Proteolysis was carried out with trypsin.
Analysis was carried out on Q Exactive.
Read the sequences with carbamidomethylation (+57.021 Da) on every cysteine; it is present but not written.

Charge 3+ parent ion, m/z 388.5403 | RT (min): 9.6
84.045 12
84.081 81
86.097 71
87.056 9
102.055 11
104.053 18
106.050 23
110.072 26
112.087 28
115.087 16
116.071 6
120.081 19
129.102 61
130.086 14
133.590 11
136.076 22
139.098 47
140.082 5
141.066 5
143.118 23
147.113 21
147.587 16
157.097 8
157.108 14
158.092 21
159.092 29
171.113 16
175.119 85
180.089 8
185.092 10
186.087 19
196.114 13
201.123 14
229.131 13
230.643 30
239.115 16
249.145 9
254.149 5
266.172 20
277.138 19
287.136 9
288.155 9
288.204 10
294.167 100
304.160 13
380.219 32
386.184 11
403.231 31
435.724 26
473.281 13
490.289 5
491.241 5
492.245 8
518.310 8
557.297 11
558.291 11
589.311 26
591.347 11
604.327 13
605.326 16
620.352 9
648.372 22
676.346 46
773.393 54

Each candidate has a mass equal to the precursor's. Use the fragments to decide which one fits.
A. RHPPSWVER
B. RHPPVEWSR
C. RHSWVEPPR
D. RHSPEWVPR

Option A, RHPPSWVER. Tally of matched b and y ions: 11 for A, 7 for B, 4 for C and 4 for D.

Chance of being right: 0.99
Labelled peaks:
m/z 175.119: y1
m/z 304.160: y2
m/z 403.231: y3
m/z 589.311: y4
m/z 676.346: y5
m/z 773.393: y6
m/z 435.724: y7++
m/z 294.167: b2
m/z 147.587: b2++
m/z 196.114: b3++
m/z 288.155: b5++
m/z 157.108: y1-H2O
m/z 158.092: y1-NH3
m/z 287.136: y2-NH3
m/z 277.138: b2-NH3
m/z 557.297: b5-H2O
m/z 266.172: a2
m/z 84.045: immonium E-H2O
m/z 102.055: immonium E
m/z 110.072: immonium H
m/z 112.087: immonium R-NH3
m/z 159.092: immonium W